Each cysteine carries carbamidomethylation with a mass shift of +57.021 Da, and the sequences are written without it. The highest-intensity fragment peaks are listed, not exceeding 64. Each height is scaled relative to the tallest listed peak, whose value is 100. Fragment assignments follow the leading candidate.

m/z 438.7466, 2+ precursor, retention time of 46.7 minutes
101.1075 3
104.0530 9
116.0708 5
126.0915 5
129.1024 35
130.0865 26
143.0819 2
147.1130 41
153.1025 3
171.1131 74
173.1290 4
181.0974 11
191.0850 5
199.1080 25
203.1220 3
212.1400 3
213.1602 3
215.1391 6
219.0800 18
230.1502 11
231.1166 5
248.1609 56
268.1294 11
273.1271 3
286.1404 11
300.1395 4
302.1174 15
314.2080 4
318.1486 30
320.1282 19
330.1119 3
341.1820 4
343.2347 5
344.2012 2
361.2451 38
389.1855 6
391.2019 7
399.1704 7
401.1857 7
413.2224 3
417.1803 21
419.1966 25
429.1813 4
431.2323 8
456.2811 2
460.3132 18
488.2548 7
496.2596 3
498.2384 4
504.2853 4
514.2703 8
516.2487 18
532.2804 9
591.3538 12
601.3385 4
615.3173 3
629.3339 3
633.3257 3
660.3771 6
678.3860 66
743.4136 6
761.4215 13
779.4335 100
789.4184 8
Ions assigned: 147.1130 = y1 +K | 248.1609 = y2 +T | 361.2451 = y3 +L | 460.3132 = y4 +V | 591.3538 = y5 +M | 678.3860 = y6 +S | 779.4335 = y7 +T | 199.1080 = b2 +PT | 286.1404 = b3 +S | 417.1803 = b4 +M | 516.2487 = b5 +V | 629.3339 = b6 +L | 129.1024 = y1-H2O | 130.0865 = y1-NH3 | 230.1502 = y2-H2O | 343.2347 = y3-H2O | 660.3771 = y6-H2O | 761.4215 = y7-H2O | 181.0974 = b2-H2O | 268.1294 = b3-H2O | 399.1704 = b4-H2O | 498.2384 = b5-H2O | 171.1131 = a2 | 389.1855 = a4 | 488.2548 = a5 | 601.3385 = a6 | 191.0850 = internal SM-CO | 203.1220 = internal MV-CO | 213.1602 = internal VL | 215.1391 = internal LT | 219.0800 = internal SM | 231.1166 = internal MV | 300.1395 = internal SMV-H2O | 302.1174 = internal TSM-H2O | 314.2080 = internal VLT | 318.1486 = internal SMV | 320.1282 = internal TSM | 344.2012 = internal MVL | 419.1966 = internal TSMV | 431.2323 = internal SMVL | 101.1075 = imm. K | 104.0530 = imm. M
Best candidate: PTSMVLTK
How sure: 99%
Chemical formula: C38H69N9O12S; Calculated mass: 875.4786 Da; Explained intensity: 89%; Bonds covered: 7 of 7; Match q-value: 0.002; Protein: Mitochondrial antiviral-signaling protein (MAVS, Q7Z434); Location: 364-371; Protein's organism: Homo sapiens; Precursor neutral mass: 875.479 Da; Order taken from the database: none

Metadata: The sample comes from Homo sapiens. Sample details: strain: HEK293; material: immunoprecipitated MAVS protein gel band; genotype: MAVS overexpression (plasmid transfection); time: 24 h after transfection; extract: MAVS immunoprecipitation, in-gel trypsin digest. Digestion: trypsin. These are HCD spectra acquired on Orbitrap Exploris 480.